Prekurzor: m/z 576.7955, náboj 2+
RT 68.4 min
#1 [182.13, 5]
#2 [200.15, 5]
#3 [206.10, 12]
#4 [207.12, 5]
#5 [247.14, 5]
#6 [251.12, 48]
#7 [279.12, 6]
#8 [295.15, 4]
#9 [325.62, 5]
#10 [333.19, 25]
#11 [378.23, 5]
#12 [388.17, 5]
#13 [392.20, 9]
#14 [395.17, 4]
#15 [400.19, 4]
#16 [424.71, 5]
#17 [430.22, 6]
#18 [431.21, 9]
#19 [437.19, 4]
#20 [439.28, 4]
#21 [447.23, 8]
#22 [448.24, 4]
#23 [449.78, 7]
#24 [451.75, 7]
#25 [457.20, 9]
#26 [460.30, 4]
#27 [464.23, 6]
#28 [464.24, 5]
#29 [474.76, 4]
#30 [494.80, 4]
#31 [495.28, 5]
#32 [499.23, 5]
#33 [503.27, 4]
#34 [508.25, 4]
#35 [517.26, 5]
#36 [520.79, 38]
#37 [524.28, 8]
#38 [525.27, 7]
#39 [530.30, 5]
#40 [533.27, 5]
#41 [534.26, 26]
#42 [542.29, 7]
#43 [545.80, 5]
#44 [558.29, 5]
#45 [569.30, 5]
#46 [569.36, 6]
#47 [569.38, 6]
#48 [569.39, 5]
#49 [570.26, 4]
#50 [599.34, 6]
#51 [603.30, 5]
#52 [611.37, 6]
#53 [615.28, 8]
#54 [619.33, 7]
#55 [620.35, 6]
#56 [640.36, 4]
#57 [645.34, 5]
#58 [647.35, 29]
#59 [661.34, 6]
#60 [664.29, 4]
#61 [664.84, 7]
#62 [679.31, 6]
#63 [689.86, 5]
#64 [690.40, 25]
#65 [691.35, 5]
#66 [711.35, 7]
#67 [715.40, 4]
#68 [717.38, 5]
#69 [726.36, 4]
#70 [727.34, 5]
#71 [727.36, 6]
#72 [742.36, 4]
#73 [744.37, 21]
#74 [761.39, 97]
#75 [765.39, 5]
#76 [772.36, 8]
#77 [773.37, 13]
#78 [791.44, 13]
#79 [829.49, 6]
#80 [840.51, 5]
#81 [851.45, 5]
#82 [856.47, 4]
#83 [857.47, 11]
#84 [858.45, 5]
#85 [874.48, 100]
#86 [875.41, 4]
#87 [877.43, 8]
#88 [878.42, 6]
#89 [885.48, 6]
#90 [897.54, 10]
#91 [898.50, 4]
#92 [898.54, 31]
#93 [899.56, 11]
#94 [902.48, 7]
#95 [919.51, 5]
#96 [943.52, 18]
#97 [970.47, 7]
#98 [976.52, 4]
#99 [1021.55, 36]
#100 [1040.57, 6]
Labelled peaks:
mz,ion
333.19,y2+ +WK
447.23,y3+ +N
534.26,y4+ +S
647.35,y5+ +L
761.39,y6+ +N
874.48,y7+ +L
1021.55,y8+ +F
279.12,b2+ +MF
392.20,b3+ +L
619.33,b5+ +NL
744.37,y6-NH3+
856.47,y7-H2O+
857.47,y7-NH3+
251.12,a2+
Best candidate: MFLNLSNWK (99%)
PTMs: none
Calculated mass: 1151.5798 Da
Mass error: -2.9 ppm
Intensity explained: 42%
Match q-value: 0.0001
Neutral mass: 1151.576 Da
Stretches of unproven order: W8-K9

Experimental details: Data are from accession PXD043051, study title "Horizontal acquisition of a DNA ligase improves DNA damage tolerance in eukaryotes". Biological source: Adineta vaga. Experimental condition: material: whole animal soluble protein extract. Cleaved with trypsin. Spectra were acquired on timsTOF Pro.